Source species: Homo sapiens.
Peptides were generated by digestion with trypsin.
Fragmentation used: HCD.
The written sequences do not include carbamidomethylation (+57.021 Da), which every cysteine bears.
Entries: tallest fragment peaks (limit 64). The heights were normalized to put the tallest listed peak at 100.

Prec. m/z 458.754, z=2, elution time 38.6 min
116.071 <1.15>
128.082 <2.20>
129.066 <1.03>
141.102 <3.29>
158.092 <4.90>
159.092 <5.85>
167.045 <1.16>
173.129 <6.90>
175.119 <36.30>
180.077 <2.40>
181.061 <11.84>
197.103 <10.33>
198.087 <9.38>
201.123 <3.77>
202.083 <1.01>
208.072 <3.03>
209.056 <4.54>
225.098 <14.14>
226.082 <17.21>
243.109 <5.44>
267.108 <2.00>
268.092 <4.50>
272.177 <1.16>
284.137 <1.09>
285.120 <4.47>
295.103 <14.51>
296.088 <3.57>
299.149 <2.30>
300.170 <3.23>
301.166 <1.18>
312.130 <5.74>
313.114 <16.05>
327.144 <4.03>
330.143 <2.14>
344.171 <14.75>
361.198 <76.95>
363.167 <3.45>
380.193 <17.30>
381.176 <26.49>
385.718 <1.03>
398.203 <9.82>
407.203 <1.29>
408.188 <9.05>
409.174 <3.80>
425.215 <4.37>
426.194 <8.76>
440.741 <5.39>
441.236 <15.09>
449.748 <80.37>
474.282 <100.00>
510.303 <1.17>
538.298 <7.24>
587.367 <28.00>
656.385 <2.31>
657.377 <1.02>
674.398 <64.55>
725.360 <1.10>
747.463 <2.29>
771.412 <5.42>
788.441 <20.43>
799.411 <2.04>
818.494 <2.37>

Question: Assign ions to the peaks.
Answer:
158.092,y1-NH3
159.092,Imm-W
173.129,int(SL-CO)
175.119,y1
201.123,int(SL)
202.083,int(NS)
225.098,b2-H2O
226.082,b2-NH3
243.109,b2
272.177,int(LW-CO)
300.170,int(LW)
312.130,b3-H2O
313.114,b3-NH3
330.143,b3
344.171,y2-NH3
361.198,y2
385.718,y6-H2O(2+)
425.215,b4-H2O
426.194,b4-NH3
449.748,prec-H2O(2+)
474.282,y3
538.298,b5-H2O
587.367,y4
656.385,y5-H2O
657.377,y5-NH3
674.398,y5
725.360,b6-NH3
771.412,y6-NH3
788.441,y6

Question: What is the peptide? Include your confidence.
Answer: QNSLLWR
Posterior probability: 0.99